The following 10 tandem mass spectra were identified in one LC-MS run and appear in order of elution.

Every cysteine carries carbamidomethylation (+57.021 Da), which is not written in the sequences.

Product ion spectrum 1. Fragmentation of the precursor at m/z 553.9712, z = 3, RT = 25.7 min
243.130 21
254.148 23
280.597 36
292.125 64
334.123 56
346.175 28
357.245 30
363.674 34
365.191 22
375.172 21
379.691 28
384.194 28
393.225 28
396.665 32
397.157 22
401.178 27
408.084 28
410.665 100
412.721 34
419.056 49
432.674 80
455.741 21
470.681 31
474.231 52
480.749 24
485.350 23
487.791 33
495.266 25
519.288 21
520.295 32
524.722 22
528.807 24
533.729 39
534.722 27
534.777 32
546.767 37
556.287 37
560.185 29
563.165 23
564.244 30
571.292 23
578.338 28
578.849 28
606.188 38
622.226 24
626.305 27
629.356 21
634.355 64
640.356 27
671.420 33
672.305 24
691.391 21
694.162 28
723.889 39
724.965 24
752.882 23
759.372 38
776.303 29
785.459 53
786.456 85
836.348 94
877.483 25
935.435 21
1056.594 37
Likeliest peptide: NVYQVTAVDGAGKPLK (high)
Chemical formula: C74H122N20O23 | Calculated mass: 1658.8992 Da | Precursor error: -4.5 ppm | Cleavages seen: 6 of 15
Assignments:
243.130 21 ?
254.148 23 ?
280.597 36 ?
292.125 64 ?
334.123 56 ?
346.175 28 ?
357.245 30 y3+
363.674 34 ?
365.191 22 ?
375.172 21 ?
379.691 28 ?
384.194 28 ?
393.225 28 y8++
396.665 32 ?
397.157 22 ?
401.178 27 ?
408.084 28 ?
410.665 100 ?
412.721 34 ?
419.056 49 ?
432.674 80 ?
455.741 21 ?
470.681 31 ?
474.231 52 ?
480.749 24 ?
485.350 23 y4+
487.791 33 ?
495.266 25 ?
519.288 21 ?
520.295 32 y11-NH3++
524.722 22 ?
528.807 24 y11++
533.729 39 ?
534.722 27 ?
534.777 32 ?
546.767 37 ?
556.287 37 ?
560.185 29 ?
563.165 23 ?
564.244 30 ?
571.292 23 ?
578.338 28 y12++
578.849 28 ?
606.188 38 ?
622.226 24 ?
626.305 27 ?
629.356 21 ?
634.355 64 ?
640.356 27 ?
671.420 33 ?
672.305 24 ?
691.391 21 ?
694.162 28 ?
723.889 39 y14++
724.965 24 ?
752.882 23 ?
759.372 38 b7-NH3+
776.303 29 ?
785.459 53 y8+
786.456 85 ?
836.348 94 ?
877.483 25 ?
935.435 21 ?
1056.594 37 y11+

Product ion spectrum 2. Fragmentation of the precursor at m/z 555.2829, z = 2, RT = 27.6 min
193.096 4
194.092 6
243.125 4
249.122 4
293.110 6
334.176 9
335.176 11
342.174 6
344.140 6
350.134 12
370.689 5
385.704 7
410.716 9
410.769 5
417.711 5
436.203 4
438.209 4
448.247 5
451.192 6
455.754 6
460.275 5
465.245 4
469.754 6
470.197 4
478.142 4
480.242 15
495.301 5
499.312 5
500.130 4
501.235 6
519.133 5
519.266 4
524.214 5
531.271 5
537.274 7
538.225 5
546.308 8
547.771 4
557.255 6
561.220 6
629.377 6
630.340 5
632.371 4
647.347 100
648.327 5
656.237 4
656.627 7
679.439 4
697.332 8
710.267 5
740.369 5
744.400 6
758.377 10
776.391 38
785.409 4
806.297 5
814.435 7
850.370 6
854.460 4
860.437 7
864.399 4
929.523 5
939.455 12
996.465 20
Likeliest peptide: LGYEPNFAAK (high)
Chemical formula: C52H76N12O15 | Calculated mass: 1108.5553 Da | Precursor error: -3.7 ppm | Cleavages seen: 4 of 9
Assignments:
193.096 4 ?
194.092 6 ?
243.125 4 ?
249.122 4 ?
293.110 6 ?
334.176 9 b3+
335.176 11 ?
342.174 6 ?
344.140 6 ?
350.134 12 internal GYE
370.689 5 ?
385.704 7 ?
410.716 9 ?
410.769 5 ?
417.711 5 ?
436.203 4 ?
438.209 4 ?
448.247 5 ?
451.192 6 ?
455.754 6 ?
460.275 5 ?
465.245 4 ?
469.754 6 ?
470.197 4 ?
478.142 4 ?
480.242 15 ?
495.301 5 ?
499.312 5 ?
500.130 4 ?
501.235 6 ?
519.133 5 ?
519.266 4 ?
524.214 5 ?
531.271 5 ?
537.274 7 ?
538.225 5 ?
546.308 8 ?
547.771 4 ?
557.255 6 ?
561.220 6 ?
629.377 6 ?
630.340 5 ?
632.371 4 ?
647.347 100 y6+
648.327 5 ?
656.237 4 ?
656.627 7 ?
679.439 4 ?
697.332 8 ?
710.267 5 ?
740.369 5 ?
744.400 6 ?
758.377 10 y7-H2O+
776.391 38 y7+
785.409 4 ?
806.297 5 ?
814.435 7 ?
850.370 6 ?
854.460 4 ?
860.437 7 ?
864.399 4 ?
929.523 5 ?
939.455 12 y8+
996.465 20 y9+

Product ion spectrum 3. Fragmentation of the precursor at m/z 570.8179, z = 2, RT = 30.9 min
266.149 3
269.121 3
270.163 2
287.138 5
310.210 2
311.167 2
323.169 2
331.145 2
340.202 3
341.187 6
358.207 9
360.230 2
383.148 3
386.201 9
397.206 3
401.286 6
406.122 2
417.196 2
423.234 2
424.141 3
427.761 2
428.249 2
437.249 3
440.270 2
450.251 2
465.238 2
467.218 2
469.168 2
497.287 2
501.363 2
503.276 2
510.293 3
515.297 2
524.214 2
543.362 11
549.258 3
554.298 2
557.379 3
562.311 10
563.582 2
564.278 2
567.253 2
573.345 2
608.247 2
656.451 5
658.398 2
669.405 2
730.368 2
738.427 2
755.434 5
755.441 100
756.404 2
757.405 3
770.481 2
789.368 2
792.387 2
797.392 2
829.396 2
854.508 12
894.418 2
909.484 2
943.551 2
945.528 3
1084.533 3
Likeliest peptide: AGSAVPDAILAR (high)
Chemical formula: C49H85N15O16 | Calculated mass: 1139.6299 Da | Precursor error: -7.6 ppm | Cleavages seen: 4 of 11
Assignments:
266.149 3 ?
269.121 3 b4-H2O+
270.163 2 ?
287.138 5 b4+
310.210 2 ?
311.167 2 ?
323.169 2 ?
331.145 2 ?
340.202 3 ?
341.187 6 ?
358.207 9 a5+
360.230 2 ?
383.148 3 ?
386.201 9 b5+
397.206 3 internal PDAI
401.286 6 ?
406.122 2 ?
417.196 2 ?
423.234 2 ?
424.141 3 ?
427.761 2 y8++
428.249 2 ?
437.249 3 ?
440.270 2 ?
450.251 2 ?
465.238 2 b6-H2O+
467.218 2 ?
469.168 2 ?
497.287 2 ?
501.363 2 ?
503.276 2 ?
510.293 3 internal PDAIL
515.297 2 ?
524.214 2 ?
543.362 11 y5+
549.258 3 ?
554.298 2 ?
557.379 3 ?
562.311 10 prec-NH3++
563.582 2 ?
564.278 2 ?
567.253 2 ?
573.345 2 ?
608.247 2 ?
656.451 5 ?
658.398 2 y6+
669.405 2 ?
730.368 2 ?
738.427 2 y7-NH3+
755.434 5 ?
755.441 100 y7+
756.404 2 ?
757.405 3 ?
770.481 2 ?
789.368 2 ?
792.387 2 ?
797.392 2 ?
829.396 2 ?
854.508 12 y8+
894.418 2 ?
909.484 2 ?
943.551 2 ?
945.528 3 ?
1084.533 3 ?

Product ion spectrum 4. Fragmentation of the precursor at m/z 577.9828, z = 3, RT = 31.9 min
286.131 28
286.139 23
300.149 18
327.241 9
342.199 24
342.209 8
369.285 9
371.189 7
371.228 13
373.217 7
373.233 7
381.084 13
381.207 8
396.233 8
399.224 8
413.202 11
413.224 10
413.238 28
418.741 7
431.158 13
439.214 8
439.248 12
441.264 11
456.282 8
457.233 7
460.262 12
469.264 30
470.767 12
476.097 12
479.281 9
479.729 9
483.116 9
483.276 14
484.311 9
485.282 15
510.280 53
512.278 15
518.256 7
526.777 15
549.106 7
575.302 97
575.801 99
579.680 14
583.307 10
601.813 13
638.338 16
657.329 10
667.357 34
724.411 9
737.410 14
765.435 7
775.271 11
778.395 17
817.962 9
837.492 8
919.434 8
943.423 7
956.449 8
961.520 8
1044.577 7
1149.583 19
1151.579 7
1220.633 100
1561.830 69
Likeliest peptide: VADLLAPDTVVQHPTR (very high)
Chemical formula: C76H126N22O24 | Calculated mass: 1730.9315 Da | Precursor error: -2.9 ppm | Cleavages seen: 12 of 15
Assignments:
286.131 28 ?
286.139 23 b3+
300.149 18 ?
327.241 9 ?
342.199 24 internal DLL
342.209 8 ?
369.285 9 ?
371.189 7 ?
371.228 13 a4+
373.217 7 y3+
373.233 7 ?
381.084 13 ?
381.207 8 b4-H2O+
396.233 8 ?
399.224 8 b4+
413.202 11 internal PDTV
413.224 10 ?
413.238 28 internal ADLL
418.741 7 y7++
431.158 13 ?
439.214 8 ?
439.248 12 ?
441.264 11 ?
456.282 8 ?
457.233 7 ?
460.262 12 y8-H2O++
469.264 30 y8++
470.767 12 ?
476.097 12 ?
479.281 9 ?
479.729 9 ?
483.116 9 ?
483.276 14 ?
484.311 9 ?
485.282 15 ?
510.280 53 y4+
512.278 15 ?
518.256 7 y9-NH3++
526.777 15 y9++
549.106 7 ?
575.302 97 y10++
575.801 99 y10++ isotope
579.680 14 ?
583.307 10 ?
601.813 13 y11-H2O++
638.338 16 y5+
657.329 10 ?
667.357 34 y12++
724.411 9 ?
737.410 14 y6+
765.435 7 ?
775.271 11 ?
778.395 17 ?
817.962 9 ?
837.492 8 ?
919.434 8 ?
943.423 7 ?
956.449 8 ?
961.520 8 ?
1044.577 7 ?
1149.583 19 y10+
1151.579 7 ?
1220.633 100 y11+
1561.830 69 y14+

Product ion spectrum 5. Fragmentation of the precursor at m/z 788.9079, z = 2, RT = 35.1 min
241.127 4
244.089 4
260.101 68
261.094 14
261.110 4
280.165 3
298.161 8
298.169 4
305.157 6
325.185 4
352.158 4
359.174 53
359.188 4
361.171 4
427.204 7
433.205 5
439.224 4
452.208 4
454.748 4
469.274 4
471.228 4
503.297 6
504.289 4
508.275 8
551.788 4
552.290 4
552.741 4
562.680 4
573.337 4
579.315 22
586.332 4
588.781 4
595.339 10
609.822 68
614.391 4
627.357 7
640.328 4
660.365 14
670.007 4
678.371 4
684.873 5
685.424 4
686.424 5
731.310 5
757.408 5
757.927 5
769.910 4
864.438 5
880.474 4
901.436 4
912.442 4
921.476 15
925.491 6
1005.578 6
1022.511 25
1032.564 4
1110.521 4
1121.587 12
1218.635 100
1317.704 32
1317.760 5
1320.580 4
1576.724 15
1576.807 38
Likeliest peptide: MQVPVTGDAVATLM[Oxidation]K (very high)
Chemical formula: C67H117N17O22S2 | Calculated mass: 1575.8001 Da | Precursor error: +0.8 ppm | Cleavages seen: 8 of 14
Assignments:
241.127 4 ?
244.089 4 ?
260.101 68 b2+
261.094 14 ?
261.110 4 ?
280.165 3 ?
298.161 8 ?
298.169 4 ?
305.157 6 ?
325.185 4 internal QVP
352.158 4 ?
359.174 53 b3+
359.188 4 ?
361.171 4 ?
427.204 7 ?
433.205 5 ?
439.224 4 ?
452.208 4 ?
454.748 4 ?
469.274 4 ?
471.228 4 ?
503.297 6 ?
504.289 4 ?
508.275 8 y4+
551.788 4 ?
552.290 4 y11-H2O++
552.741 4 ?
562.680 4 ?
573.337 4 ?
579.315 22 y5+
586.332 4 ?
588.781 4 ?
595.339 10 ?
609.822 68 y12++
614.391 4 ?
627.357 7 ?
640.328 4 ?
660.365 14 y6-H2O+
670.007 4 ?
678.371 4 ?
684.873 5 ?
685.424 4 y7-CH4SO+
686.424 5 ?
731.310 5 ?
757.408 5 ?
757.927 5 ?
769.910 4 ?
864.438 5 y8+
880.474 4 ?
901.436 4 ?
912.442 4 ?
921.476 15 y9+
925.491 6 ?
1005.578 6 ?
1022.511 25 y10+
1032.564 4 ?
1110.521 4 ?
1121.587 12 y11+
1218.635 100 y12+
1317.704 32 y13+
1317.760 5 ?
1320.580 4 ?
1576.724 15 ?
1576.807 38 prec+

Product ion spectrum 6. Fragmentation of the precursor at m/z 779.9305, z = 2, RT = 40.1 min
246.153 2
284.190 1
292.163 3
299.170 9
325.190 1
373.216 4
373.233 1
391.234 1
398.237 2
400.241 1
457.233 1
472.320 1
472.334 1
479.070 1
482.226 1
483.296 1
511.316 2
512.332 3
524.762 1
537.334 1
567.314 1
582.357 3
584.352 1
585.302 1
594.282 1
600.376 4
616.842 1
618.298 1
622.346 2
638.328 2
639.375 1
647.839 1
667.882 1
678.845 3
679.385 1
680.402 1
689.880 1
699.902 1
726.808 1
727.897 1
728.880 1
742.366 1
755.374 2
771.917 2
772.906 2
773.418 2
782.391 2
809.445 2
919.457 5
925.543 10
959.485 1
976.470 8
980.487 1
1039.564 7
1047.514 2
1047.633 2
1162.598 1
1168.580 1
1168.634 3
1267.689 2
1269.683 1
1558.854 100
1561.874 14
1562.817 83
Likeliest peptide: YKVENPIDQIIAR (high)
Chemical formula: C70H115N19O21 | Calculated mass: 1557.8515 Da | Precursor error: -3.2 ppm | Cleavages seen: 7 of 12
Assignments:
246.153 2 y2+
284.190 1 ?
292.163 3 b2+
299.170 9 ?
325.190 1 ?
373.216 4 b3-H2O+
373.233 1 ?
391.234 1 b3+
398.237 2 ?
400.241 1 ?
457.233 1 ?
472.320 1 y4+
472.334 1 ?
479.070 1 ?
482.226 1 ?
483.296 1 ?
511.316 2 ?
512.332 3 ?
524.762 1 ?
537.334 1 ?
567.314 1 ?
582.357 3 ?
584.352 1 ?
585.302 1 ?
594.282 1 ?
600.376 4 y5+
616.842 1 ?
618.298 1 ?
622.346 2 ?
638.328 2 ?
639.375 1 ?
647.839 1 ?
667.882 1 ?
678.845 3 ?
679.385 1 ?
680.402 1 ?
689.880 1 y12-NH3++
699.902 1 ?
726.808 1 ?
727.897 1 ?
728.880 1 ?
742.366 1 ?
755.374 2 ?
771.917 2 ?
772.906 2 ?
773.418 2 ?
782.391 2 ?
809.445 2 ?
919.457 5 ?
925.543 10 y8+
959.485 1 b8+
976.470 8 ?
980.487 1 ?
1039.564 7 y9+
1047.514 2 ?
1047.633 2 ?
1162.598 1 ?
1168.580 1 ?
1168.634 3 y10+
1267.689 2 y11+
1269.683 1 ?
1558.854 100 prec+
1561.874 14 ?
1562.817 83 ?
Probable co-eluting peptide: NALVIAGPEVDANFK, 2+, precursor 779.41. Ions: b3+ at 299.170 | b4+ at 398.237 | b5+ at 511.316 | b6+ at 582.357 | y5+ at 594.282 | b7+ at 639.375 | y9+ at 976.470

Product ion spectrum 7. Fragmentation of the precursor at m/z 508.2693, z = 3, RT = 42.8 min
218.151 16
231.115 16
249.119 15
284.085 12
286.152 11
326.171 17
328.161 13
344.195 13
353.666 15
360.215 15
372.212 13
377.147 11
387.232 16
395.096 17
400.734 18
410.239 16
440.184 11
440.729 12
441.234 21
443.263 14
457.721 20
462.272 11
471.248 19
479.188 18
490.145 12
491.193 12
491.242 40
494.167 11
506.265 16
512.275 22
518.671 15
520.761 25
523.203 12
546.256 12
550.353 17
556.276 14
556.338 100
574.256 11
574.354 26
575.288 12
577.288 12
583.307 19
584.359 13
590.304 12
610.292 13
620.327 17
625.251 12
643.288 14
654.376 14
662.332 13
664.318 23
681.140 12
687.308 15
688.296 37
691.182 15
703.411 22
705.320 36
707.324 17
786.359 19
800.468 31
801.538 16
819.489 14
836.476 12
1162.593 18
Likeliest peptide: FTLDNNPFLTAAAK (high)
Chemical formula: C70H107N17O21 | Calculated mass: 1521.7827 Da | Precursor error: +2.2 ppm | Cleavages seen: 4 of 13
Assignments:
218.151 16 y2+
231.115 16 b2-H2O+
249.119 15 b2+
284.085 12 ?
286.152 11 ?
326.171 17 ?
328.161 13 ?
344.195 13 b3-H2O+
353.666 15 ?
360.215 15 ?
372.212 13 ?
377.147 11 ?
387.232 16 ?
395.096 17 ?
400.734 18 y8-H2O++
410.239 16 ?
440.184 11 ?
440.729 12 ?
441.234 21 ?
443.263 14 y5-H2O+
457.721 20 ?
462.272 11 ?
471.248 19 ?
479.188 18 ?
490.145 12 ?
491.193 12 ?
491.242 40 ?
494.167 11 ?
506.265 16 ?
512.275 22 ?
518.671 15 ?
520.761 25 ?
523.203 12 ?
546.256 12 ?
550.353 17 ?
556.276 14 ?
556.338 100 y6-H2O+
574.256 11 b5-NH3+
574.354 26 y6+
575.288 12 ?
577.288 12 ?
583.307 19 ?
584.359 13 ?
590.304 12 ?
610.292 13 ?
620.327 17 ?
625.251 12 ?
643.288 14 ?
654.376 14 ?
662.332 13 ?
664.318 23 ?
681.140 12 ?
687.308 15 b6-H2O+
688.296 37 b6-NH3+
691.182 15 ?
703.411 22 y7-H2O+
705.320 36 b6+
707.324 17 ?
786.359 19 ?
800.468 31 y8-H2O+
801.538 16 ?
819.489 14 ?
836.476 12 ?
1162.593 18 ?

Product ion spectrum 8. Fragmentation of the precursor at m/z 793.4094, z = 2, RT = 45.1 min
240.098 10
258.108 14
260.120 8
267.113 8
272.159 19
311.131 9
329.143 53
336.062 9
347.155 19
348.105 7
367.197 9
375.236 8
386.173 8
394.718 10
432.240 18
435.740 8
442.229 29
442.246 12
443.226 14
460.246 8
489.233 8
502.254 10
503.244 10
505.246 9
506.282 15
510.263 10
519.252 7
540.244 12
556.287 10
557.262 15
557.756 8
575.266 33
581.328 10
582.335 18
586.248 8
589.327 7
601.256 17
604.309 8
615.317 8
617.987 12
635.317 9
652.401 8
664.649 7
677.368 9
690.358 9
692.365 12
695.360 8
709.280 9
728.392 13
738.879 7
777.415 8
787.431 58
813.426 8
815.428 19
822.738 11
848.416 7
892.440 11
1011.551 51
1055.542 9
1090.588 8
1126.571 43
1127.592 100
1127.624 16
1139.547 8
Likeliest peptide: STSAIDPVSFSLYAK (high)
Chemical formula: C72H112N16O24 | Calculated mass: 1584.8035 Da | Precursor error: +0.4 ppm | Cleavages seen: 6 of 14
Assignments:
240.098 10 ?
258.108 14 b3-H2O+
260.120 8 ?
267.113 8 ?
272.159 19 internal SAI
311.131 9 ?
329.143 53 b4-H2O+
336.062 9 ?
347.155 19 b4+
348.105 7 ?
367.197 9 ?
375.236 8 ?
386.173 8 ?
394.718 10 ?
432.240 18 ?
435.740 8 ?
442.229 29 b5-H2O+
442.246 12 ?
443.226 14 ?
460.246 8 b5+
489.233 8 ?
502.254 10 ?
503.244 10 ?
505.246 9 ?
506.282 15 y9++
510.263 10 ?
519.252 7 ?
540.244 12 ?
556.287 10 ?
557.262 15 b6-H2O+
557.756 8 ?
575.266 33 b6+
581.328 10 y5+
582.335 18 ?
586.248 8 ?
589.327 7 ?
601.256 17 ?
604.309 8 ?
615.317 8 ?
617.987 12 ?
635.317 9 ?
652.401 8 ?
664.649 7 ?
677.368 9 ?
690.358 9 y13-H2O++
692.365 12 ?
695.360 8 ?
709.280 9 ?
728.392 13 y6+
738.879 7 ?
777.415 8 ?
787.431 58 ?
813.426 8 ?
815.428 19 y7+
822.738 11 ?
848.416 7 ?
892.440 11 ?
1011.551 51 y9+
1055.542 9 ?
1090.588 8 ?
1126.571 43 y10+
1127.592 100 ?
1127.624 16 ?
1139.547 8 ?

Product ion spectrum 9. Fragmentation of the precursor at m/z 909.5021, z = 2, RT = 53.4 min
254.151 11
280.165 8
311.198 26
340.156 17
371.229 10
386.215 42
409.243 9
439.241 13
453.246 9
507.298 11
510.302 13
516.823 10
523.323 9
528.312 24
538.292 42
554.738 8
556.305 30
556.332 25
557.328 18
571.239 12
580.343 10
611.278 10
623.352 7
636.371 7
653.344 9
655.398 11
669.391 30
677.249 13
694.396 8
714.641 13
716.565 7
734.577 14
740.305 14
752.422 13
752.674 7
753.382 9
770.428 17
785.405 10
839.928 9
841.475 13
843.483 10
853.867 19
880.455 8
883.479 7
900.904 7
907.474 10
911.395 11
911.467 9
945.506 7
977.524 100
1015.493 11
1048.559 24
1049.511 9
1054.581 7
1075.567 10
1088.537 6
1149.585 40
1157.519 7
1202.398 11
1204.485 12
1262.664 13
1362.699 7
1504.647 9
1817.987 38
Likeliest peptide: VTAAGGVITAPIFSFPGGR (high)
Chemical formula: C84H132N22O23 | Calculated mass: 1816.9836 Da | Precursor error: +3.3 ppm | Cleavages seen: 6 of 18
Assignments:
254.151 11 b3-H2O+
280.165 8 ?
311.198 26 ?
340.156 17 ?
371.229 10 internal GVIT
386.215 42 y4+
409.243 9 ?
439.241 13 ?
453.246 9 ?
507.298 11 ?
510.302 13 ?
516.823 10 ?
523.323 9 ?
528.312 24 a7+
538.292 42 b7-H2O+
554.738 8 ?
556.305 30 b7+
556.332 25 ?
557.328 18 ?
571.239 12 ?
580.343 10 ?
611.278 10 ?
623.352 7 ?
636.371 7 ?
653.344 9 ?
655.398 11 ?
669.391 30 b8+
677.249 13 ?
694.396 8 ?
714.641 13 ?
716.565 7 ?
734.577 14 ?
740.305 14 ?
752.422 13 b9-H2O+
752.674 7 ?
753.382 9 ?
770.428 17 b9+
785.405 10 ?
839.928 9 ?
841.475 13 b10+
843.483 10 ?
853.867 19 ?
880.455 8 y8+
883.479 7 ?
900.904 7 ?
907.474 10 ?
911.395 11 ?
911.467 9 ?
945.506 7 ?
977.524 100 y9+
1015.493 11 ?
1048.559 24 y10+
1049.511 9 ?
1054.581 7 ?
1075.567 10 ?
1088.537 6 ?
1149.585 40 y11+
1157.519 7 ?
1202.398 11 ?
1204.485 12 ?
1262.664 13 ?
1362.699 7 ?
1504.647 9 ?
1817.987 38 prec+

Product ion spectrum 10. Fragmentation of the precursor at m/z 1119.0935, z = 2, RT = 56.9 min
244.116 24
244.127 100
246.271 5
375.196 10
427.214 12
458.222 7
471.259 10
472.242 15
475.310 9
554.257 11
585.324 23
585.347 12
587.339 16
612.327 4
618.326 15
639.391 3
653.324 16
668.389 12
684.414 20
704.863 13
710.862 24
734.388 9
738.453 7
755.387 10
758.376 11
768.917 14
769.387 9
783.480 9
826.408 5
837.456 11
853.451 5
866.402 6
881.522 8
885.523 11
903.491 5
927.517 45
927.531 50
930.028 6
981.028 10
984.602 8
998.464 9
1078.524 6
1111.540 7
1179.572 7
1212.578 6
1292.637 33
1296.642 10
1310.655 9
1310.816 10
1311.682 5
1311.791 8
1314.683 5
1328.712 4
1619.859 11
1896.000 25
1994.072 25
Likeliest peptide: TLDGAPVDGGQVTVPLVFQVPQ (high)
Chemical formula: C101H161N25O32 | Calculated mass: 2236.1739 Da | Precursor error: -0.7 ppm | Cleavages seen: 7 of 21
Assignments:
244.116 24 ?
244.127 100 y2+
246.271 5 ?
375.196 10 ?
427.214 12 ?
458.222 7 b5+
471.259 10 y4+
472.242 15 ?
475.310 9 ?
554.257 11 internal PVDGGQ
585.324 23 ?
585.347 12 ?
587.339 16 ?
612.327 4 ?
618.326 15 y5+
639.391 3 ?
653.324 16 ?
668.389 12 ?
684.414 20 ?
704.863 13 ?
710.862 24 ?
734.388 9 ?
738.453 7 ?
755.387 10 ?
758.376 11 ?
768.917 14 ?
769.387 9 b8+
783.480 9 ?
826.408 5 b9+
837.456 11 ?
853.451 5 ?
866.402 6 ?
881.522 8 ?
885.523 11 ?
903.491 5 ?
927.517 45 ?
927.531 50 y8+
930.028 6 ?
981.028 10 ?
984.602 8 ?
998.464 9 ?
1078.524 6 ?
1111.540 7 ?
1179.572 7 ?
1212.578 6 ?
1292.637 33 b14-H2O+
1296.642 10 ?
1310.655 9 b14+
1310.816 10 ?
1311.682 5 ?
1311.791 8 ?
1314.683 5 ?
1328.712 4 ?
1619.859 11 b17+
1896.000 25 ?
1994.072 25 b20+

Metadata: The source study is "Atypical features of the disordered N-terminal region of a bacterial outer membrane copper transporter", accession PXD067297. Source species: Caulobacter vibrioides NA1000. Experimental condition: strain: NA1000; medium: PYE. Enzymatic digestion was performed using trypsin. Spectrometer: timsTOF Pro.